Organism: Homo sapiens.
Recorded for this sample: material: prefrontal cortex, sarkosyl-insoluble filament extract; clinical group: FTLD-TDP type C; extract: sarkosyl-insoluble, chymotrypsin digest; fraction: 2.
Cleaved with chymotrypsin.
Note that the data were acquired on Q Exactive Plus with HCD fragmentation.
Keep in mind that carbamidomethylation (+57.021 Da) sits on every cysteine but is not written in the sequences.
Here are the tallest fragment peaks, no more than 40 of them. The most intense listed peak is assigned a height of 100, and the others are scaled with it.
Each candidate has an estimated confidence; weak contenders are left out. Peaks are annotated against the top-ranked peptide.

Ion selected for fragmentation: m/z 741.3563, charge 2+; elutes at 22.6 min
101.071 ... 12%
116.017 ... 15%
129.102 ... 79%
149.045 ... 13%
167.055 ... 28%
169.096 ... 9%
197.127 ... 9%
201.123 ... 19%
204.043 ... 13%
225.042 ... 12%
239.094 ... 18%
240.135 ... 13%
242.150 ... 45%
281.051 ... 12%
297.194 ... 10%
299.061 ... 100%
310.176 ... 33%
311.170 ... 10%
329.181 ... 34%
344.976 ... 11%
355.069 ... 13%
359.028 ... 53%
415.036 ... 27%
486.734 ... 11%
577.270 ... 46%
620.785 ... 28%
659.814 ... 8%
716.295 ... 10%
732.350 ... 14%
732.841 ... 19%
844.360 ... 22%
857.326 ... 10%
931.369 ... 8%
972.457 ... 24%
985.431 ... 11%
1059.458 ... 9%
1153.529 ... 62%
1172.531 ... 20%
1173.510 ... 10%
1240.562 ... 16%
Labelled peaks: 310.176 [y2 +KY] | 985.431 [y8] | 1153.529 [y10 +PA] | 577.270 [y10^2+] | 1240.562 [y11 +S] | 620.785 [y11^2+] | 242.150 [b3 +GAL] | 329.181 [b4 +S] | 1172.531 [b12] | 311.170 [b4-18] | 101.071 [a2] | 732.350 [prec-18^2+] | 732.841 [prec-17^2+] | 297.194 [internal PAK]
Proposed peptides:
  GALSPAKDCGSQKY (confidence 90%)
Modifications: only the fixed ones
Theoretical neutral mass: 1480.6980 Da
Error: +0.0 ppm
Bonds covered: 4 of 13
Protein: Gap junction alpha-1 protein (GJA1, P17302)
Residues: 252-265
Protein's organism: Homo sapiens
Neutral mass: 1480.698 Da
Peptide ends: one end was not made by the enzyme
Order not fixed by the main ion series: G1-L3, P5-A6, K7-Q12, K13-Y14